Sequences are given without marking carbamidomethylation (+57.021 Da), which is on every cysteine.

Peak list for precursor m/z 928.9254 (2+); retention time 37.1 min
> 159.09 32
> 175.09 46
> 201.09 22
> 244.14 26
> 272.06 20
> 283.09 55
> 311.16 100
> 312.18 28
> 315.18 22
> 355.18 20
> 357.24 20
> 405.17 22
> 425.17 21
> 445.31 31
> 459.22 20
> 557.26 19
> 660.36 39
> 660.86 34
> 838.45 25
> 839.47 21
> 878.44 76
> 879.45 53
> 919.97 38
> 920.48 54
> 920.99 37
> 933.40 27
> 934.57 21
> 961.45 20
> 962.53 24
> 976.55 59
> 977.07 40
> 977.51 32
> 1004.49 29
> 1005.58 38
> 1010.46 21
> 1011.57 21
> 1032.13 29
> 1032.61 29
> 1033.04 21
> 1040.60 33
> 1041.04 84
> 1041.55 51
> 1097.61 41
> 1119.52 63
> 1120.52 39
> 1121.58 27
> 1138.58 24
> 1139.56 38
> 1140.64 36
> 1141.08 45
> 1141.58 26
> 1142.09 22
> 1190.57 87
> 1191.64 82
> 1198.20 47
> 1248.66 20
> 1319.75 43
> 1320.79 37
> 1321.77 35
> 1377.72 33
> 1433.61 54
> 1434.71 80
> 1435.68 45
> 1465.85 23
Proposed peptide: YFLGWADANNMENGVR, almost certain, 99%
Mods: none
Elemental formula: C82H117N23O25S
Calculated monoisotopic mass: 1855.8312 Da
Intensity explained: 31%
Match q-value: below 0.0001
Taxon: Nitrosopumilus maritimus
Measured neutral mass: 1855.836 Da
Peak identities: Imm-W = 159.09 | y1 = 175.09 | a2 = 283.09 | b2 = 311.16 | y4 = 445.31 | y5-NH3 = 557.26 | y15-H2O²⁺ = 838.45 | prec-H2O²⁺ = 919.97 | y8 = 933.40 | y9 = 1004.49 | a9 = 1010.46 | y10 = 1119.52 | y10 13C = 1120.52 | y11 = 1190.57 | y11 13C = 1191.64 | y13 = 1433.61

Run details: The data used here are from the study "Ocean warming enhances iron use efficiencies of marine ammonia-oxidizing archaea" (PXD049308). The material is from Nitrosopumilus maritimus SCM1. Sample details: strain: SCM1; material: whole cells; medium: trace metal clean medium with 1 mM ammonia. Digestion: trypsin. Recorded on Orbitrap Fusion. The fragment scans are low resolution (about ±0.5 m/z).